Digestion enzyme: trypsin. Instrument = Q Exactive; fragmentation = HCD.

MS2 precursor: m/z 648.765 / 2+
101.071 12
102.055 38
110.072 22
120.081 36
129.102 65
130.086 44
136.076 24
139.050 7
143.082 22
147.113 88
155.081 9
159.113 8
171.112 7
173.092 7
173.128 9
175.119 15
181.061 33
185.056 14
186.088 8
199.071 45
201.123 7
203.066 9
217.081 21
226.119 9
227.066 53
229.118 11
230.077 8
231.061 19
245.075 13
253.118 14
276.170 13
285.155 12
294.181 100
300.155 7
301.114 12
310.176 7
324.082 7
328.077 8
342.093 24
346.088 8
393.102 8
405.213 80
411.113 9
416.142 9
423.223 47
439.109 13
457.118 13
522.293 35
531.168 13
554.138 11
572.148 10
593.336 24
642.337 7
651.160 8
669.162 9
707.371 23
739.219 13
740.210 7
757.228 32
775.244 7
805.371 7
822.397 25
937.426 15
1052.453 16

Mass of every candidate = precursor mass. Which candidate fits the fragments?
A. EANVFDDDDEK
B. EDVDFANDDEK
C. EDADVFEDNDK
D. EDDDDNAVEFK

EDDDDNAVEFK, choice D.

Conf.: 99%
Identified fragments:
294.181	y2
147.113	y1
405.213	y3-H2O
129.102	y1-H2O
227.066	b2-H2O
423.223	y3
130.086	y1-NH3
102.055	a1
120.081	imm F
522.293	y4
757.228	b7-H2O
822.397	y7
342.093	b3-H2O
707.371	y6
217.081	a2
231.061	int DD
1052.453	y9
937.426	y8
457.118	b4-H2O
245.075	b2
276.170	y2-H2O
301.114	int DNA
285.155	int NAV
229.118	int VE
572.148	b5-H2O
416.142	int DDNA
203.066	int DD-CO
230.077	int DN
346.088	int DDD
186.088	int NA
300.155	int AVE
775.244	b7
201.123	int VE-CO
805.371	y7-NH3
171.112	int AV